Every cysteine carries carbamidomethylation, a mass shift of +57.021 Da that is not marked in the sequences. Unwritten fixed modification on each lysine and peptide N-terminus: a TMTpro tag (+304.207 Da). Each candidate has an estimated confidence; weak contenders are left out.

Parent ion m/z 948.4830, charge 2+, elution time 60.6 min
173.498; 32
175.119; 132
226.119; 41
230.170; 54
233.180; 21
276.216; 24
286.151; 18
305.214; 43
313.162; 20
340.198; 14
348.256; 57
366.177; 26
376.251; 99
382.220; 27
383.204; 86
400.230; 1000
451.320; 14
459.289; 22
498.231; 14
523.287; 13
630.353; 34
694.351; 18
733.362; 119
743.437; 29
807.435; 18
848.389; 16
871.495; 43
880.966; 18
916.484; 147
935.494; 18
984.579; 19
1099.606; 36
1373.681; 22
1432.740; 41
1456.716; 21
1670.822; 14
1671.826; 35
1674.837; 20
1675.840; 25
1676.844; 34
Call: AM[Oxidation]GNLQIDFADPQR
Certainty: 0.99
Modified residues: oxidation on M2
Elemental formula: C75[13C]7H131N21[15N]2O26S
Calculated monoisotopic mass: 1894.9532 Da
Precursor error: -0.9 ppm
Matched intensity: 86%
Protein: Guanine nucleotide-binding protein G(i) subunit alpha-2 (Gnai2, P04897)
Observed mass: 1894.951 Da
Fragment assignments: y3 at 400.230 | parent-CH4SO++ at 916.484 | y1 at 175.119 | y6 at 733.362 | b1 at 376.251 | y3-NH3 at 383.204 | a1 at 348.256 | tag ion at 305.214 | b6-CH4SO at 871.495 | int PQ at 226.119 | b11-CH4SO at 1432.740 | b8-CH4SO at 1099.606 | b4-CH4SO at 630.353 | b5-CH4SO at 743.437 | y3-H2O at 382.220 | b2-CH4SO at 459.289 | y12 at 1373.681 | y13-CH4SO at 1456.716 | b7-CH4SO at 984.579 | y2-NH3 at 286.151 | b6 at 935.494 | b5 at 807.435 | b4 at 694.351 | y7 at 848.389 | y4-NH3 at 498.231 | b2 at 523.287

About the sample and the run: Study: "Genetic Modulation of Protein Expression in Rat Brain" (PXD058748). The biological source of the sample is Rattus norvegicus. The peptides come from proteins digested with trypsin. Acquisition: HCD on Orbitrap Fusion.